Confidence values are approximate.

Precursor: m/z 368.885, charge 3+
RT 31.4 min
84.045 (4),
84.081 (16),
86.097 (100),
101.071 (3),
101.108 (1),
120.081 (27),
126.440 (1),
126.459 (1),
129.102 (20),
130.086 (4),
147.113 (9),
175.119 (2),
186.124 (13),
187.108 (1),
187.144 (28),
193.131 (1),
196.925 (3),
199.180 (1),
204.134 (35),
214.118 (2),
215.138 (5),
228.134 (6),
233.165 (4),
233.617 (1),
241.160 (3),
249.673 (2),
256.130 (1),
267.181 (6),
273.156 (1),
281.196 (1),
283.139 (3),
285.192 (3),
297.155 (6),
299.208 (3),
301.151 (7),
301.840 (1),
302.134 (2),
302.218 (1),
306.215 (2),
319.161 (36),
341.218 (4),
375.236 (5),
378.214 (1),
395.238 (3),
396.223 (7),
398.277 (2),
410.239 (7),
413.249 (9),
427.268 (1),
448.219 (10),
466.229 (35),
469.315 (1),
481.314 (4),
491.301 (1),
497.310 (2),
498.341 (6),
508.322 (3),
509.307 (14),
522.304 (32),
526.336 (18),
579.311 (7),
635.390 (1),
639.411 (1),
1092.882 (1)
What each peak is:
147.11: y(1)+ +K
204.13: y(2)+ +G
319.16: y(3)+ +N(deam)
466.23: y(4)+ +F
233.62: y(4)++
579.31: y(5)+ +I
186.12: b(2)+ +GK
285.19: b(3)+ +V
413.25: b(4)+ +Q
526.34: b(5)+ +L
129.10: y(1)-H2O+
130.09: y(1)-NH3+
187.11: y(2)-NH3+
301.15: y(3)-H2O+
302.13: y(3)-NH3+
448.22: y(4)-H2O+
267.18: b(3)-H2O+
395.24: b(4)-H2O+
396.22: b(4)-NH3+
508.32: b(5)-H2O+
509.31: b(5)-NH3+
498.34: a(5)+
228.13: VQ internal
341.22: VQL internal
469.32: KVQL internal
84.05: imm Q-NH3
84.08: imm K-NH3
86.10: imm L/I
101.07: imm Q
101.11: imm K
120.08: imm F
Peptide call: GKVQLIFN(deam)GK - 0.99
Mods: deamidation on N8; Molecular formula: C51H85N13O14; Explained intensity: 75%; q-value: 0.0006; From protein: Alanine--tRNA ligase (ALA1, A0A8S8ZG11); Residues: 642-651; Species: Sordaria macrospora; Measured neutral mass: 1103.633 Da

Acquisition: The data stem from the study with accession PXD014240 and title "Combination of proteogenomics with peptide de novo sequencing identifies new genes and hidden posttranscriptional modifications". The sample was sourced from Sordaria macrospora. Mycelium ground in liquid nitrogen, buffer extraction, ethanol precipitation, trypsin or GluC digestion; fractionated peptides on Ultimate 3000 nanoLC with Q Exactive HF, or unfractionated on Orbitrap Fusion Lumos for label-free quantification and PRM; PEAKS searches. The sample: strain: R19027 (wild type); genotype: wild type; genome: PRJNA391581; material: mycelium; time: 7 days; medium: BMM liquid medium; method: trypsin digestion, pH 8. Digestion protease: trypsin.